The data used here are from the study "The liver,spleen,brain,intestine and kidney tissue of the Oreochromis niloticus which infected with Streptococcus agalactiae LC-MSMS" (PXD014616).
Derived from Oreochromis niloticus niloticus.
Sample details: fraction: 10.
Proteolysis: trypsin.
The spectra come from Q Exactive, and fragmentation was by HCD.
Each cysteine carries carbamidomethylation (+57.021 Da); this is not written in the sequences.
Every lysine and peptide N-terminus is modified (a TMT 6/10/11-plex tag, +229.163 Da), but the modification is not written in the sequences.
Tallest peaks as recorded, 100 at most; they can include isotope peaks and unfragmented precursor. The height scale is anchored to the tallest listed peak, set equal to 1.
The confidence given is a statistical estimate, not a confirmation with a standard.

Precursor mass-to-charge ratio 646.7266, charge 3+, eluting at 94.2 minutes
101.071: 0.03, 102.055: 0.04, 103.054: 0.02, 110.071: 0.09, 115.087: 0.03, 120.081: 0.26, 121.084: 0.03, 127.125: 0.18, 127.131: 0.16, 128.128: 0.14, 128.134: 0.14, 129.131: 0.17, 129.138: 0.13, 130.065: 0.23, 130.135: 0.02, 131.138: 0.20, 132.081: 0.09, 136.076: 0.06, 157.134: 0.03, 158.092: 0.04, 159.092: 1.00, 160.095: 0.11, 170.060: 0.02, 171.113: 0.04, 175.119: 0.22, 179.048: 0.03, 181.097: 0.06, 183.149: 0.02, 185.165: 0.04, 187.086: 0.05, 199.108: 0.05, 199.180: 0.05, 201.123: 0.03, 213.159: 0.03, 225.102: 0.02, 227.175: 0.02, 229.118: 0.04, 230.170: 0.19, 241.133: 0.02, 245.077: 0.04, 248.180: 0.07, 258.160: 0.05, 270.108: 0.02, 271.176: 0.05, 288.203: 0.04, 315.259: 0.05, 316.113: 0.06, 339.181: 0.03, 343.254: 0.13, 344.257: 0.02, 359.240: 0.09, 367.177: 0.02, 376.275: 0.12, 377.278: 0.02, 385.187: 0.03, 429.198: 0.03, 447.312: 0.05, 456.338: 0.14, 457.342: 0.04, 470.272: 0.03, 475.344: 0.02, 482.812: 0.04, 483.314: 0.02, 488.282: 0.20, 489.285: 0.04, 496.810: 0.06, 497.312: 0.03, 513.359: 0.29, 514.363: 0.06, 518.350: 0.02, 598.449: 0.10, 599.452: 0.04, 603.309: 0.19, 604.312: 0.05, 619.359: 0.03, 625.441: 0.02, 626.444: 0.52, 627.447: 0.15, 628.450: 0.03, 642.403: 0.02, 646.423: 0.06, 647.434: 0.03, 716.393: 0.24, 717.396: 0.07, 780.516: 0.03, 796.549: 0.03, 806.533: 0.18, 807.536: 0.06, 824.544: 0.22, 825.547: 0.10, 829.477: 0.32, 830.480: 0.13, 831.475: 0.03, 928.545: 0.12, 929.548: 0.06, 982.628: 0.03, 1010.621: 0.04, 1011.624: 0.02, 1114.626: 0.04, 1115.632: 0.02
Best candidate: LLGLPTWVLLDEALR (prob. 0.99)
PTMs: only the fixed ones | Monoisotopic mass: 1937.1553 Da | Precursor mass error: +1.4 ppm | Bonds covered: 13 of 14 | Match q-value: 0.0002 | Protein: Neutrophil cytosol factor 4 (NCF4, A0A669EYW1) | Position in protein: 161-175 | Measured neutral mass: 1937.158 Da | Residues whose order the peaks leave open: P5-T6
Fragment ions: 102.055 imm E | 127.125 reporter | 127.131 reporter | 128.128 reporter | 128.134 reporter | 129.131 reporter | 129.138 reporter | 130.135 reporter | 131.138 reporter | 158.092 y1-NH3 | 159.092 imm W | 160.095 imm W isotope | 171.113 internal-LG | 175.119 y1 | 181.097 internal-PT-H2O | 185.165 internal-VL-CO | 199.108 internal-PT | 199.180 internal-LL-CO | 201.123 internal-LD-CO | 213.159 internal-VL | 227.175 internal-LL | 229.118 internal-LD | 230.170 tag ion | 245.077 internal-DE | 271.176 y2-NH3 | 288.203 y2 | 315.259 a1 | 316.113 internal-DEA | 343.254 b1 | 344.257 b1 isotope | 359.240 y3 | 367.177 internal-PTW-H2O | 385.187 internal-PTW | 429.198 internal-LDEA | 456.338 b2 | 457.342 b2 isotope | 470.272 y4-H2O | 488.282 y4 | 489.285 y4 isotope | 513.359 b3 | 514.363 b3 isotope | 598.449 a4 | 599.452 a4 isotope | 603.309 y5 | 604.312 y5 isotope | 626.444 b4 | 627.447 b4 isotope | 628.450 b4 2nd isotope | 716.393 y6 | 717.396 y6 isotope | 796.549 a6 | 806.533 b6-H2O | 807.536 b6-H2O isotope | 824.544 b6 | 825.547 b6 isotope | 829.477 y7 | 830.480 y7 isotope | 928.545 y8 | 929.548 y8 isotope | 982.628 a7 | 1010.621 b7 | 1011.624 b7 isotope | 1114.626 y9 | 1115.632 y9 isotope